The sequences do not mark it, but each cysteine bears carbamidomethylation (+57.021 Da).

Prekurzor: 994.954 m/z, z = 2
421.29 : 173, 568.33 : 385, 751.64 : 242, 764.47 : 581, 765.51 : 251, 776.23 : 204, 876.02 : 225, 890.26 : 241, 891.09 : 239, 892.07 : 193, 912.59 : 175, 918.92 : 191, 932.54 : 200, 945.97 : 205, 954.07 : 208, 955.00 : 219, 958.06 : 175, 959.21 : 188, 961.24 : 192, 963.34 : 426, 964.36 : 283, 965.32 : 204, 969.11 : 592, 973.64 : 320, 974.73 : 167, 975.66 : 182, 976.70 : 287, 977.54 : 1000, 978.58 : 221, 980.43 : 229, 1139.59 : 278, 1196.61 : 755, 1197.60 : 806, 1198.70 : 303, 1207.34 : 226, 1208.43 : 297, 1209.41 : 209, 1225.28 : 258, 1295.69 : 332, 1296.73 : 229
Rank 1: EGNFDMVGNNM[+15.9949]PVFFVR
Assignment confidence: strong
Formula: C88H129N23O26S2
Explained intensity: 31%
Bonds covered: 6 of 16
Source protein: Catalase (KP509_22G053600, A0A8T2S690)
Residues: 130-146
Organism: Ceratopteris richardii
Observed mass: 1987.893 Da
Peak annotations:
- 421.29: y3
- 568.33: y4
- 764.47: y6
- 765.51: y6 M+1
- 776.23: b7-NH3
- 1139.59: y9
- 1196.61: y10
- 1208.43: b11-NH3
- 1209.41: b11-NH3 M+1
- 1295.69: y11
- 1296.73: y11 M+1

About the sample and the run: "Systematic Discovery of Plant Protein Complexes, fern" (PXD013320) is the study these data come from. The sample material stems from Ceratopteris richardii. Recorded for this sample: run type: fraction series; material: frond extract; extract: native extract, size exclusion chromatography. Digestion of the proteins employed trypsin. The measurements were made on Orbitrap Fusion. Low-resolution MS/MS; allow 0.5 m/z on fragment masses.